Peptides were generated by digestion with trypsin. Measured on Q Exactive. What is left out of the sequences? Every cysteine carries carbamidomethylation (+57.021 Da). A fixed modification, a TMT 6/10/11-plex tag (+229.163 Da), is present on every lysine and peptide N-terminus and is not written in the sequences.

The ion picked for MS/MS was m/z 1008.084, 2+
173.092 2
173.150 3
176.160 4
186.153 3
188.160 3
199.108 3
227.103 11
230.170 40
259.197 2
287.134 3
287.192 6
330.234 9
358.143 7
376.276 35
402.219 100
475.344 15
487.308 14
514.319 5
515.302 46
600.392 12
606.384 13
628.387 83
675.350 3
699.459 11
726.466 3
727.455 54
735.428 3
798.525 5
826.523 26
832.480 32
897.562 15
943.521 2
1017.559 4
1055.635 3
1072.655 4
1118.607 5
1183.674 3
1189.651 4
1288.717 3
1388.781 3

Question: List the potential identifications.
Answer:
1. GDILVVATGQPEMVK (prob. 99%)

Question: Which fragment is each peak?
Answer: 402.219 b(2), 628.387 b(4), 727.455 b(5), 515.302 b(3), 230.170 whole tag, 376.276 y(1), 832.480 y(5), 826.523 b(6), 897.562 b(7), 475.344 y(2), 487.308 a(3), 606.384 y(3), 600.392 a(4), 227.103 internal PE, 699.459 a(5), 358.143 internal PEM, 287.192 b(1), 1118.607 y(8), 798.525 a(6), 1017.559 y(7), 1189.651 y(9), 1288.717 y(10), 199.108 internal PE-CO, 735.428 y(4), 1055.635 b(9), 287.134 internal TGQ, 943.521 y(6)-NH3, 173.092 internal AT, 259.197 a(1)

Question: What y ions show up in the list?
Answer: y1, y2, y3, y4, y5, y7, y8, y9 and y10.

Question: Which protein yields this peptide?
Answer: C-1-tetrahydrofolate synthase, cytoplasmic (MTHFD1, P11586), residues 209 to 223.

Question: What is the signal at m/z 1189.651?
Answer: What appears at m/z 1189.651 is y(9), namely the last 9 residues (ATGQPEMVK), charge 1+.